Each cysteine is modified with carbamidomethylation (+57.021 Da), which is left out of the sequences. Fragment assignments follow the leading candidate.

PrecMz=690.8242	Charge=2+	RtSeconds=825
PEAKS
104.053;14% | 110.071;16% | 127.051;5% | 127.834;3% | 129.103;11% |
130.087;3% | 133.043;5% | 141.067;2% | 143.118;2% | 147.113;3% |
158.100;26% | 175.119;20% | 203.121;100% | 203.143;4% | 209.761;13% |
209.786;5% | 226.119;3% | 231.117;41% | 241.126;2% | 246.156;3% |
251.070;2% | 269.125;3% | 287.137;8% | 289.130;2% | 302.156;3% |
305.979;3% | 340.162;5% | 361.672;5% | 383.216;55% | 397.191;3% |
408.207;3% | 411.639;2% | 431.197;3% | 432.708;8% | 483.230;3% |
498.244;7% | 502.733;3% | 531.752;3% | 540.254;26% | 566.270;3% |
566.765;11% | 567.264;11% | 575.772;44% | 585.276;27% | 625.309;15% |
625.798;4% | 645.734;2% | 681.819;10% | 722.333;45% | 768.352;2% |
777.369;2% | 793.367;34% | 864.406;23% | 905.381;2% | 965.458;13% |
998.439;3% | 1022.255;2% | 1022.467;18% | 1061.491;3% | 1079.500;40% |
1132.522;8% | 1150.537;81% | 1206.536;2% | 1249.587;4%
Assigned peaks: 175.119 y1+ +R; 246.156 y2+ +A; 383.216 y3+ +H; 498.244 y4+ +D; 585.276 y5+ +S; 722.333 y6+ +H; 793.367 y7+ +A; 397.191 y7++; 864.406 y8+ +A; 432.708 y8++; 965.458 y9+ +T; 483.230 y9++; 1022.467 y10+ +G; 1079.500 y11+ +G; 540.254 y11++; 1150.537 y12+ +A; 575.772 y12++; 625.309 y13++ +V; 231.117 b2+ +MV; 302.156 b3+ +A; 998.439 b11+; 1206.536 b13+ +HA; 567.264 y5-H2O+; 502.733 y10-H2O++; 1061.491 y11-H2O+; 1132.522 y12-H2O+; 566.765 y12-H2O++; 203.121 a2+; 681.819 prec-H2O++; 287.137 int. AGGT; 104.053 imm. M; 110.071 imm. H
Best hit: MVAGGTAAHSDHAR
Chance of being right: 0.99
Alternatives: none in contention
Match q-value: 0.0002 | Source protein: Carbon monoxide dehydrogenase (cooS1, Q189R4) | Measured neutral mass: 1379.634 Da | Residues whose order the peaks leave open: none

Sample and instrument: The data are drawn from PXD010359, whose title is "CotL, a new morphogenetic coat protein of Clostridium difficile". Organism(s): Clostridioides difficile 630. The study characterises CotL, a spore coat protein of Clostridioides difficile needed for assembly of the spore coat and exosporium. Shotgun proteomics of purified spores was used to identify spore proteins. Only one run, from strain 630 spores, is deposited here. Sample conditions: strain: 630; material: spores; extract: total spore proteins, urea 8 M. The digestion used trypsin. Instrument and fragmentation method: Q Exactive HF, HCD.